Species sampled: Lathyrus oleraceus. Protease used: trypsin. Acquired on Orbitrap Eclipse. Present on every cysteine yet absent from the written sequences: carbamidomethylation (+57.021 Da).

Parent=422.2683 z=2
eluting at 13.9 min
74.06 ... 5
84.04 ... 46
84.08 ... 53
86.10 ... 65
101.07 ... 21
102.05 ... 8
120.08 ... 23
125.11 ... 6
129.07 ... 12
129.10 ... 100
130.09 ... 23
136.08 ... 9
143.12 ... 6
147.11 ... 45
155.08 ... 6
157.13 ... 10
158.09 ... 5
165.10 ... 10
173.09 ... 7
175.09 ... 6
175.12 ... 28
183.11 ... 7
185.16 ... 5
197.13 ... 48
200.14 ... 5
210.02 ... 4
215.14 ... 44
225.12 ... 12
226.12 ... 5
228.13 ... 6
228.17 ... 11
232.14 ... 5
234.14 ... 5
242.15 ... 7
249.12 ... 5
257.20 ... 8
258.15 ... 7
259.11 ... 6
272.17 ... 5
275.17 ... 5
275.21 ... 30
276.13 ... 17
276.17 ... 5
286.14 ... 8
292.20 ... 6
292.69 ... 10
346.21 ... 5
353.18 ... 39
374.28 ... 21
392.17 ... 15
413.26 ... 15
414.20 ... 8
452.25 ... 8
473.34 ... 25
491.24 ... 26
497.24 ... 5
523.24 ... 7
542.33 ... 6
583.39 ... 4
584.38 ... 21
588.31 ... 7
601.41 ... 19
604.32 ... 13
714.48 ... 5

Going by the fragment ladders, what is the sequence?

Precursor m/z 422.2683, charge 2+, neutral mass 842.522 Da.

y series, reading in from the C-terminus, initial value water plus a proton (19.018):
y1 147.11: +128.09 = K
y2 275.21: +128.10 = K
y3 374.28: +99.07 = V
y4 473.34: +99.06 = V
y5 601.41: +128.07 = Q
y6 714.48: +113.07 = L/I
The gap from the last y ion to the whole peptide (MH+) is 129.05, which corresponds to E

Record: peptide ELQVVKK, matched; mass 842.523 Da, calculated. The masses do not tell L from I, so that choice is not read from the ladders.

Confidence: very high, 99%
Peak labels:
84.04: imm E-18
84.08: imm K-17
86.10: imm L/I
101.07: imm Q
102.05: a1
129.10: y1-18
130.09: y1-17
147.11: y1
215.14: a2
225.12: b2-18
257.20: y2-18
275.21: y2
292.69: y5-17^2+
353.18: b3-18
374.28: y3
413.26: prec-18^2+
452.25: b4-18
473.34: y4
584.38: y5-17
601.41: y5
714.48: y6